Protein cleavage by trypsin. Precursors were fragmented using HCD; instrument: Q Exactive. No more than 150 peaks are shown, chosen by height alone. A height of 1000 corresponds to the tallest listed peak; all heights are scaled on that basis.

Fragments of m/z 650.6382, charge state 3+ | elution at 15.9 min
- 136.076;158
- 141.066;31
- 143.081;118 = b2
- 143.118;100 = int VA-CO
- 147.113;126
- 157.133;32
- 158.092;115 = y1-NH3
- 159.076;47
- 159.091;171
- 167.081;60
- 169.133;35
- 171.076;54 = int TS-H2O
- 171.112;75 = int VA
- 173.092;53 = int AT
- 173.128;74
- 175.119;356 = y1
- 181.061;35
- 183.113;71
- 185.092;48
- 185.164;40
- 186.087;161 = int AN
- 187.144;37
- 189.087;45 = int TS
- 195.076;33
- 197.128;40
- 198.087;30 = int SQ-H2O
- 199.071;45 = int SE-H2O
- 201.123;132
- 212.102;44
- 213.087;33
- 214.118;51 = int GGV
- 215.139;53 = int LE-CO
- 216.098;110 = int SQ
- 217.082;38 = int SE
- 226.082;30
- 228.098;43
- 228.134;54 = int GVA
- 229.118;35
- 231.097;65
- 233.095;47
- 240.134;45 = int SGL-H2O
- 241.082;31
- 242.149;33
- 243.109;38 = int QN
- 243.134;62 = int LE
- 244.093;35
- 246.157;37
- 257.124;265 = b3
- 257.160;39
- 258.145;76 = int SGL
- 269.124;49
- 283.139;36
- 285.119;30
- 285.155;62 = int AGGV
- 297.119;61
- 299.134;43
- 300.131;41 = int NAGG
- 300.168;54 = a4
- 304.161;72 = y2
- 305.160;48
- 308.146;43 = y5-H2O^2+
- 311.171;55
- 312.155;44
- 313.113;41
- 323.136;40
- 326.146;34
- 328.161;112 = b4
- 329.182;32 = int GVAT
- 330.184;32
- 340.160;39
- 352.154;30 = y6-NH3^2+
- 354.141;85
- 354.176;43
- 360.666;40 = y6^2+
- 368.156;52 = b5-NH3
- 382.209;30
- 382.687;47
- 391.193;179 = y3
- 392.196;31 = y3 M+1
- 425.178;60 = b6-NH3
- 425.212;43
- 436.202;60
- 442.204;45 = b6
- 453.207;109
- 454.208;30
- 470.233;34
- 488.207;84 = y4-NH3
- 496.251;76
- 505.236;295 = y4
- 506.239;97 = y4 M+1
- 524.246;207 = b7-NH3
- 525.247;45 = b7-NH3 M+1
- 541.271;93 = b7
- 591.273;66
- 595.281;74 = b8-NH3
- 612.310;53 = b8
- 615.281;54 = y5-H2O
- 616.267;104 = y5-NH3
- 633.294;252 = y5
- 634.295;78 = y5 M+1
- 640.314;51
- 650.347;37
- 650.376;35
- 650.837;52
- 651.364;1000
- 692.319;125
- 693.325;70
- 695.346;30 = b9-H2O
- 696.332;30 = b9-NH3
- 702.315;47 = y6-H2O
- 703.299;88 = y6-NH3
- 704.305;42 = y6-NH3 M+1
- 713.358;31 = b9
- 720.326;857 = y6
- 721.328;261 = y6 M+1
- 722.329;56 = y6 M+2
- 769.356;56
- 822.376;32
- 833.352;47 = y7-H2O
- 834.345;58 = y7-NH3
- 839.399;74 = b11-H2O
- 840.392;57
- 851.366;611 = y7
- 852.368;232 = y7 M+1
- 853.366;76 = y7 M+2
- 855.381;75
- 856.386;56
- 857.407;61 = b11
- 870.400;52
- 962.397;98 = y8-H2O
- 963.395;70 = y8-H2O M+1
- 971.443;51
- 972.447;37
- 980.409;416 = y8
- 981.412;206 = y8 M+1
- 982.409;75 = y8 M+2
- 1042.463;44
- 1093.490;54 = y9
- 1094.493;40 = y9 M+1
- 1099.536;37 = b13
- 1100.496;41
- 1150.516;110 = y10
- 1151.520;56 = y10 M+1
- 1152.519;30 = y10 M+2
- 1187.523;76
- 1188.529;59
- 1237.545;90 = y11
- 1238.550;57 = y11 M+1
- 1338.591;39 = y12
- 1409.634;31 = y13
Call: AANAGGVATSGLEMSQNSER (confidence 99%)
Modifications: none
Elemental formula: C76H128N26O32S
Bond coverage: 17 of 19
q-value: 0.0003
Precursor neutral mass: 1948.893 Da
Residues whose order the peaks leave open: none